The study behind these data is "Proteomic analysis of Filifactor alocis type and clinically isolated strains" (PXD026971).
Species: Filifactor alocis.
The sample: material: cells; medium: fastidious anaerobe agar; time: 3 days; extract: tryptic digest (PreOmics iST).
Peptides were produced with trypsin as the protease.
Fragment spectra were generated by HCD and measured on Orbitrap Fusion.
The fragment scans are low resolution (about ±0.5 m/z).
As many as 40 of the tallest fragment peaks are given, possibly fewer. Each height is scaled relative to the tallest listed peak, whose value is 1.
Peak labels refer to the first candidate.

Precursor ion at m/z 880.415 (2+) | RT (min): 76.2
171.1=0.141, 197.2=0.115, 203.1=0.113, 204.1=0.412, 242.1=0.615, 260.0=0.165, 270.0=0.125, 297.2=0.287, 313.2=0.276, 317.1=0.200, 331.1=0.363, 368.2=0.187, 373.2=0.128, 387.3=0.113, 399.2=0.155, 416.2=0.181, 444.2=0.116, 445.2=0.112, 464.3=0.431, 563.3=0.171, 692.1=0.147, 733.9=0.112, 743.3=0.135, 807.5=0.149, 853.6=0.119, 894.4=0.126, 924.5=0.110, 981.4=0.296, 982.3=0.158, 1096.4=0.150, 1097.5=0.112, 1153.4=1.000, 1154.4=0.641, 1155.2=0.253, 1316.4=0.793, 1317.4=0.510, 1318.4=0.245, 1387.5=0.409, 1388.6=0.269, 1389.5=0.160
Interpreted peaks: y2 +GK 204.1, y3 +L 317.1, y4 +F 464.3, y5 +V 563.3, y6 +E 692.1, y7 +D 807.5, y8 +S 894.4, y9 +S 981.4, y10 +D 1096.4, y11 +G 1153.4, y12 +Y 1316.4, y13 +A 1387.5, b2 +LG 171.1, b3 +A 242.1, b4 +M 373.2, b5 +A 444.2, a5 416.2, y9 isotope 982.3, y10 isotope 1097.5, y11 isotope 1154.4, y12 isotope 1317.4, y13 isotope 1388.6
Best hit: LGAMAYGDSSDEVFLGK
Estimated confidence: high
Modifications: none | Monoisotopic mass: 1758.8135 Da | Source protein: ATP-dependent zinc metalloprotease FtsH (ftsH, D6GSH1) | Position in protein: 522-538 | Precursor neutral mass: 1758.815 Da